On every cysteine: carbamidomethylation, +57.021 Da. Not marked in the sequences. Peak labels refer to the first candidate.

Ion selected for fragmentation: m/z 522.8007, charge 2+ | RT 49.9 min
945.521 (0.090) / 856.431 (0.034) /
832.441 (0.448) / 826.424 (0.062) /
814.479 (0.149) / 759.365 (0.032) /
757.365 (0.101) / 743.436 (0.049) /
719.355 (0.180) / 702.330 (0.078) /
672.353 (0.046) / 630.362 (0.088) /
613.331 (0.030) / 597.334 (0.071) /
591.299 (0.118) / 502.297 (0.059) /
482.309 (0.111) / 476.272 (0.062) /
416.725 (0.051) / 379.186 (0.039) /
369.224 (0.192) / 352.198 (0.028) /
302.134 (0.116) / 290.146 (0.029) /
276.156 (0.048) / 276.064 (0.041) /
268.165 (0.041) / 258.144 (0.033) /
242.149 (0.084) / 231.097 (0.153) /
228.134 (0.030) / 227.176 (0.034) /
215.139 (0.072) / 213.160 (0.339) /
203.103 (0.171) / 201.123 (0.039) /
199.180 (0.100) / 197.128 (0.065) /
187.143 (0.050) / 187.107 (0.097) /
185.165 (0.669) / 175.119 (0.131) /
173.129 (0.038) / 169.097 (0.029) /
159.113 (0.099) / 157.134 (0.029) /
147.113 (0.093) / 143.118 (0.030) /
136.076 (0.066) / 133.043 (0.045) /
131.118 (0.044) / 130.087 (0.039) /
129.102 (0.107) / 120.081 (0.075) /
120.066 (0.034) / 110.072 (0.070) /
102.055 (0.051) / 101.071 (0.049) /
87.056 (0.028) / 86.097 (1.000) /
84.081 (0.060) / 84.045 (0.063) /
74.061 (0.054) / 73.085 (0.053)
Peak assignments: {"84.05": "imm E-H2O", "84.08": "imm K-NH3", "86.10": "imm L/I", "101.07": "imm Q", "102.06": "imm E", "129.10": "y1-H2O", "130.09": "y1-NH3", "147.11": "y1", "173.13": "int SL-CO", "185.17": "a2", "199.18": "int LL-CO", "201.12": "int SL", "213.16": "b2", "227.18": "int LL", "242.15": "int LQ", "258.14": "y2-H2O", "276.16": "y2", "416.73": "y7++", "476.27": "y4", "591.30": "y5", "702.33": "y6-NH3", "719.36": "y6", "832.44": "y7", "945.52": "y8"}
First choice: VLLQDSLEK (99%)
Share of listed intensity explained: 59%; Cleavages seen: 7 of 8; Species: Giardia intestinalis
Looks chimeric with: VSVCDIPPR [z=2] - y1 175.12, b2 187.11, y3 369.22, y4 482.31, y5 597.33, y6 757.37, y7 856.43

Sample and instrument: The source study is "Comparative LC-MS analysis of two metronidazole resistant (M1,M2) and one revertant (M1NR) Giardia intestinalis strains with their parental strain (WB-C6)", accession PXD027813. Species of origin: Giardia lamblia ATCC 50803. Sample conditions: material: trophozoite cells; medium: TYI-S-33; strain: WB-C6; genotype: parental, metronidazole sensitive. Enzyme: trypsin. The mass spectrometer used was Q Exactive Plus, with HCD as the fragmentation method.